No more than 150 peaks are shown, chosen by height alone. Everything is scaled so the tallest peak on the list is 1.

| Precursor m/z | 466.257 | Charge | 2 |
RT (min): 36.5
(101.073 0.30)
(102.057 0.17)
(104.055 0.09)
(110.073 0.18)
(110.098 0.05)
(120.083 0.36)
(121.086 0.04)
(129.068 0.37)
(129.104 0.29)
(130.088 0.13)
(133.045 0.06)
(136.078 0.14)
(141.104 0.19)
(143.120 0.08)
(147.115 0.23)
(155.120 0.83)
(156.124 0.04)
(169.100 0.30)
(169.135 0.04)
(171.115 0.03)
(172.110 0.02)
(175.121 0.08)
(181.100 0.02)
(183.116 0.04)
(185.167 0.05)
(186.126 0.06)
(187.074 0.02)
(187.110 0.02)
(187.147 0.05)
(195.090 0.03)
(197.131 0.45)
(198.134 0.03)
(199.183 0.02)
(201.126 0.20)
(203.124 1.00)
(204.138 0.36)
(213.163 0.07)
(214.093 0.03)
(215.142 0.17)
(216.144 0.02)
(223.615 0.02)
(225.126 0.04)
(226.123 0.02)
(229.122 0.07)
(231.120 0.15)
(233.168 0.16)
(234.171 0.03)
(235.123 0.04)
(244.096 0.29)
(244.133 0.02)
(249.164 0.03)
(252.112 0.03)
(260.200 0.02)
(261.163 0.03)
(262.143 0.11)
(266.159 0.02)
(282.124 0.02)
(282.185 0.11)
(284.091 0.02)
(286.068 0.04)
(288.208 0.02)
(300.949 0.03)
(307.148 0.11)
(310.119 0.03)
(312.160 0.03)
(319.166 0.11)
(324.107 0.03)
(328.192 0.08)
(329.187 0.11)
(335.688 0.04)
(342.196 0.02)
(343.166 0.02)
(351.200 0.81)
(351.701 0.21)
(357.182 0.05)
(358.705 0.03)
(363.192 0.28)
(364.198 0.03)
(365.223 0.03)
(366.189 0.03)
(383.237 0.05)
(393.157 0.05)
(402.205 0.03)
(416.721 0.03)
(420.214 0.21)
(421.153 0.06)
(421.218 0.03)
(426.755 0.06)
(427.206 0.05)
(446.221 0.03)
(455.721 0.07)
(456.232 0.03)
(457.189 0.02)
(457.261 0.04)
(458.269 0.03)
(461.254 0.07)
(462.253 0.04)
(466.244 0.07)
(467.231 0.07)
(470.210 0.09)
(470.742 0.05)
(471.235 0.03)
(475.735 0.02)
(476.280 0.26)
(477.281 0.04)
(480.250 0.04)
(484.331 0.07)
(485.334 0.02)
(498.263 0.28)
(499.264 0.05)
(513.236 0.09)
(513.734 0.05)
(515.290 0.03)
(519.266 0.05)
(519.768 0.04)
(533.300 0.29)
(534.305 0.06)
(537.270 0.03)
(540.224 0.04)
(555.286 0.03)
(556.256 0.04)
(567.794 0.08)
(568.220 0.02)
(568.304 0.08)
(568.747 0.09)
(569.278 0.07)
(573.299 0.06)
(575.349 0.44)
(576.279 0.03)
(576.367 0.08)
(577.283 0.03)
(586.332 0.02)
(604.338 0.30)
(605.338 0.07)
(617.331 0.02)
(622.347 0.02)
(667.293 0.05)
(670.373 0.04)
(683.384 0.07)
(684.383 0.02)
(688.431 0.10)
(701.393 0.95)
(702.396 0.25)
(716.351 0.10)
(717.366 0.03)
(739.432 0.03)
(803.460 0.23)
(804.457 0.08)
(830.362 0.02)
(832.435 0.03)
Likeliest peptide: VMPALTDGK
Certainty: very strong, 99%
Chemical formula: C40H70N10O13S
Source protein: Thymidylate kinase (tmk, A0A1D2KF56)
Protein positions: 84-92
Species: Brochothrix thermosphacta
Neutral mass: 930.499 Da
Assigned peaks: y1 at 147.115, y2 at 204.138, y3 at 319.166, y4 at 420.214, y5 at 533.300, y6 at 604.338, y7 at 701.393, y7 2+ at 351.200, y8 at 832.435, y8 2+ at 416.721, b2 at 231.120, y1-H2O at 129.104, y1-NH3 at 130.088, y2-H2O at 186.126, y2-NH3 at 187.110, y4-H2O at 402.205, y5-H2O at 515.290, y6-H2O at 586.332, y7-H2O at 683.384, y7-H2O 2+ at 342.196, a2 at 203.124, int PAL at 282.185, int PALT at 383.237, int PALTD at 498.263, int PALTDG at 555.286, imm(M) at 104.055, y7 2+ isotope at 351.701, y4 isotope at 421.218, int PALTD isotope at 499.264, y5 isotope at 534.305, y6 isotope at 605.338, y7-H2O isotope at 684.383, y7 isotope at 702.396

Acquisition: Sample details: material: bacterial cells; medium: meat simulation medium; time: exponential growth phase. Enzyme used for proteolysis: trypsin. The measurements used Q Exactive HF-X as the mass spectrometer and HCD for fragmentation.